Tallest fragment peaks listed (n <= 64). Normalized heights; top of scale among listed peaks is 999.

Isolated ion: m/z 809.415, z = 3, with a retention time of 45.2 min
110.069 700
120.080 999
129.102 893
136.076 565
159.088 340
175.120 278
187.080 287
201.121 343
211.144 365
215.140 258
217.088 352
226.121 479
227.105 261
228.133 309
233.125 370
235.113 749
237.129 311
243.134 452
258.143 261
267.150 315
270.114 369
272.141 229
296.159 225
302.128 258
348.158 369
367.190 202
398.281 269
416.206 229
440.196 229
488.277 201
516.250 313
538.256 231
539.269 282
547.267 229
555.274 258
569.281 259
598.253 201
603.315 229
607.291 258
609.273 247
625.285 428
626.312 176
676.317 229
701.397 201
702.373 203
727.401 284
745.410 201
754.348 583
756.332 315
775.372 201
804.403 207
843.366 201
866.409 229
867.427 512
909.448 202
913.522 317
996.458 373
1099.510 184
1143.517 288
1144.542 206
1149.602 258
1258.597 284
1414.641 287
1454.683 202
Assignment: KVAVPYSPAVGVDFELESFSER (confidence 0.99)
Modifications: none
Calculated mass: 2425.2165 Da
Explained intensity: 32%
Bonds covered: 11 of 21
Species: Oryctolagus cuniculus
Precursor neutral mass: 2425.223 Da
Order not fixed by the main ion series: K1-V4, P5-S7, P8-A9, G11-D13, F19-E21
Peak identities: y(1) (175.120); y(4) (538.256); y(5) (625.285); y(6) (754.348); y(7) (867.427); y(8) (996.458); y(9) (1143.517); y(12) (1414.641); b(4) (398.281); b(7) (745.410); b(9) (913.522); y(5)-H2O (607.291); b(2)-NH3 (211.144); b(7)-H2O (727.401); internal AVG (228.133); immonium F (120.080); immonium Y (136.076)

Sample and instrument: The sample derives from Oryctolagus cuniculus cuniculus. Conditions of this sample: strain: paternal line R; material: spermatozoa. The digestion used trypsin. Instrument = TripleTOF 5600.